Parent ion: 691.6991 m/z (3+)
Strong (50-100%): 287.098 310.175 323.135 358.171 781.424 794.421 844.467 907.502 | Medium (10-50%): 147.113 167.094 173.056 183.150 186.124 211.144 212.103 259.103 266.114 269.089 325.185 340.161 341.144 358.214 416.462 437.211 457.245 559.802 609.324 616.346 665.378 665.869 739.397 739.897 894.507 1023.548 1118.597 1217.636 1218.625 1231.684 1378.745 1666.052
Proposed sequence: GDNVPIFLH[Carbamidomethyl]EIPNLFYK [90%]
Calculated monoisotopic mass: 2072.0731 Da
Mass error: +1.1 ppm
Bonds covered: 12 of 16
Observed mass: 2072.075 Da
Explained peaks: y1+ (147.11); b2+ (173.06); int(PI-CO) (183.15); int(PI) (211.14); int(PN) (212.10); a3+ (259.10); b3-H2O+ (269.09); b3+ (287.10); y2+ (310.18); int(IPN) (325.19); int(PIF) (358.21); y3+ (457.25); y9++ (609.32); int(PIFLH[Carbamidomethyl]) (665.38); y10++ (665.87); y11++ (739.40); y11++ isotope (739.90); y6+ (781.42); int(PIFLH[Carbamidomethyl]E) (794.42); y13++ (844.47); y7+ (894.51); y8+ (1023.55); y9+ (1217.64)

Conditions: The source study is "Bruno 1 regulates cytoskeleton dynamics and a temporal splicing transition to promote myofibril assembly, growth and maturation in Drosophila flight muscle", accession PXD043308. The origin of the sample is Drosophila melanogaster. The sample: material: flight muscle. Proteins were cut into peptides with trypsin. Fragmentation: HCD; instrument: Q Exactive HF.